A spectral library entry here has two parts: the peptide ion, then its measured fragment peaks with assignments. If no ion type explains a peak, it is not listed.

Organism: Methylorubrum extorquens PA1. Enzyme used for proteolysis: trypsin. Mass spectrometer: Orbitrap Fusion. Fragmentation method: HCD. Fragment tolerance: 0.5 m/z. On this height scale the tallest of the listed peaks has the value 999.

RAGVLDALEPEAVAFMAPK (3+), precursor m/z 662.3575
147.2 / 180 "y1"
244.2 / 654 "y2"
342.5 / 414 "b7^2"
531.1 / 953 "y10^2"
593.5 / 238 "y5"
595.5 / 305 "y11^2"
647.5 / 181 "y6-NH3"
683.4 / 746 "b7"
697.0 / 224 "b14^2"
763.6 / 327 "y7"
796.6 / 627 "b8"
834.6 / 331 "y8"
835.6 / 205 "y8 13C"
925.5 / 999 "b9"
926.6 / 233 "b9 13C"
963.6 / 205 "y9"
964.7 / 153 "y9 13C"
1060.7 / 391 "y10"
Posterior probability: 0.99

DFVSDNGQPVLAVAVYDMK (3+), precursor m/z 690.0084
120.1 / 231 "imm. F"
129.1 / 88 "y1-H2O"
197.1 / 210 "y3^2"
235.1 / 999 "a2"
263.0 / 696 "b2"
393.2 / 164 "y3"
480.6 / 120 "b9^2"
530.6 / 158 "b10^2"
556.2 / 203 "y4"
557.3 / 96 "y4 13C"
564.2 / 77 "b5"
655.4 / 237 "y5"
726.4 / 427 "y6"
727.4 / 147 "y6 13C"
825.4 / 398 "y7"
826.5 / 175 "y7 13C"
846.4 / 102 "b8-NH3"
847.3 / 70 "b8-NH3 13C"
863.4 / 175 "b8"
864.6 / 79 "b8 13C"
896.5 / 371 "y8"
897.6 / 228 "y8 13C"
1009.7 / 290 "y9"
1205.7 / 121 "y11"
Posterior probability: 0.99

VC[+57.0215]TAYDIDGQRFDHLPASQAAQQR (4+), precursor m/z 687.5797
136.1 / 202 "imm. Y"
232.2 / 117 "a2"
260.1 / 365 "b2"
478.9 / 999 "y9^2"
502.3 / 255 "y4"
535.6 / 117 "y10^2"
573.5 / 153 "y5"
604.1 / 144 "y11^2 or y16^3"
701.5 / 338 "y6"
702.6 / 156 "y6 13C"
710.5 / 466 "b6"
711.4 / 161 "b6 13C"
718.6 / 151 "y19^3"
788.5 / 335 "y7"
796.4 / 407 "y21^3"
840.1 / 268 "b14^2"
956.6 / 939 "y9"
957.6 / 481 "y9 13C"
963.3 / 190 "y17^2"
1019.9 / 185 "y18^2"
1077.4 / 357 "y19^2"
1158.6 / 276 "y20^2"
Posterior probability: 0.99

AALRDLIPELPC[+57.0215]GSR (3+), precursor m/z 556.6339
175.1 / 111 "y1"
319.2 / 138 "y3"
458.2 / 500 "y8^2"
462.3 / 85 "y4-NH3"
509.3 / 102 "b5-H2O or y13^3"
527.3 / 120 "b5"
576.3 / 999 "y5"
577.3 / 179 "y5 13C"
640.5 / 379 "b6"
641.3 / 118 "b6 13C"
689.5 / 229 "y6"
753.5 / 633 "b7"
754.6 / 243 "b7 13C"
818.5 / 126 "y7"
915.5 / 343 "y8"
979.7 / 323 "b9"
980.6 / 87 "b9 13C"
Posterior probability: 0.99

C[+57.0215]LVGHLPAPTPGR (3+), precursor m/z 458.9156
157.1 / 139 "y1-H2O"
175.0 / 342 "y1"
246.2 / 776 "a2"
274.1 / 217 "b2"
329.2 / 452 "y3"
340.7 / 149 "b6^2"
345.1 / 184 "a3"
527.2 / 828 "y5"
528.3 / 304 "y5 13C"
551.2 / 147 "y11^2"
567.3 / 386 "b5"
598.4 / 232 "y6"
680.4 / 369 "b6"
695.4 / 999 "y7"
696.5 / 333 "y7 13C"
Posterior probability: 0.99